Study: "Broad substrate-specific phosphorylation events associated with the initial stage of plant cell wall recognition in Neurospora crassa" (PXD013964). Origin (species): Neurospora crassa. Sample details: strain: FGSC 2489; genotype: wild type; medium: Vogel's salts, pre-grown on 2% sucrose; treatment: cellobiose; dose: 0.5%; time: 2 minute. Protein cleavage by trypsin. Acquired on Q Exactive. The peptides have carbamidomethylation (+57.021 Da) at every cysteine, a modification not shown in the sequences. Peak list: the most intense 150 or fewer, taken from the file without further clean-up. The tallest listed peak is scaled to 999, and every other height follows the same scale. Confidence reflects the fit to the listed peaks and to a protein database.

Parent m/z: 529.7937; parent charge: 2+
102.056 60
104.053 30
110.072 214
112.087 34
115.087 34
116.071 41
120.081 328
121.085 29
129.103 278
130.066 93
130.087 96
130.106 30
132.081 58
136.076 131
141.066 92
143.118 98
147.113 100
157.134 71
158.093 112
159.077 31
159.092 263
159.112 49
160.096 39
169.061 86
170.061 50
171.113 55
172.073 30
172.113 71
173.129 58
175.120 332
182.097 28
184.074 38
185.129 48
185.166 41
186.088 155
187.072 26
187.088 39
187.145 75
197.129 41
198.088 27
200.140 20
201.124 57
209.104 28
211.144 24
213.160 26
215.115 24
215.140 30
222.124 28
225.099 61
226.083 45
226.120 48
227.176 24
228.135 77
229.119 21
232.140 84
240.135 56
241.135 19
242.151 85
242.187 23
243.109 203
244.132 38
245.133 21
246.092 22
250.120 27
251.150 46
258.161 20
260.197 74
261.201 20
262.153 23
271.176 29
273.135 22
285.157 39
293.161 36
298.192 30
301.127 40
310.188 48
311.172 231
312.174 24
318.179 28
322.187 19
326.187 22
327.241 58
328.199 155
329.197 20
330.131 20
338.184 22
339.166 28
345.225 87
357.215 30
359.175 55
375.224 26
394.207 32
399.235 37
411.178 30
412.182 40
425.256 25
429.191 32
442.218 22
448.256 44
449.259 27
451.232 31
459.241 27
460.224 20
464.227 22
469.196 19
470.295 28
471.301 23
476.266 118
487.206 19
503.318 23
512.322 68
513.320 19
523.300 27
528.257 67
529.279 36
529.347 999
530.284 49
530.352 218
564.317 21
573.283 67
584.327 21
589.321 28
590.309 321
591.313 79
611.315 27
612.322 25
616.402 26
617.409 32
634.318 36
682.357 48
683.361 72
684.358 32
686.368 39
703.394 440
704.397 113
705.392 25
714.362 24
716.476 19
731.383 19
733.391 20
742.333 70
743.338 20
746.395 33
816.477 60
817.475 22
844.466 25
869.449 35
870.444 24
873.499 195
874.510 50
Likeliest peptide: ANGLLNMLGR
Est. probability: 99%
Error: +2.5 ppm | Explained intensity: 31% | Organism: Neurospora crassa | Precursor neutral mass: 1057.573 Da | Order not shown by the fragments: A1-N2
Ions assigned: imm(M) 104.053, imm(R-NH3) 112.087, a2 158.093, b2-NH3 169.061, y1 175.120, b2 186.088, a3 215.115, b3-H2O 225.099, b3-NH3 226.083, y2 232.140, b3 243.109, internal NGL 285.157, y3-NH3 328.199, b4-H2O 338.184, b4-NH3 339.166, y3 345.225, internal LNM 359.175, y4-NH3 459.241, y4 476.266, y5-NH3 573.283, y5 590.309, y5 iso1 591.313, y6-NH3 686.368, y6 703.394, y6 iso1 704.397, b7 714.362, y7 816.477, y7 iso1 817.475, y8 873.499, y8 iso1 874.510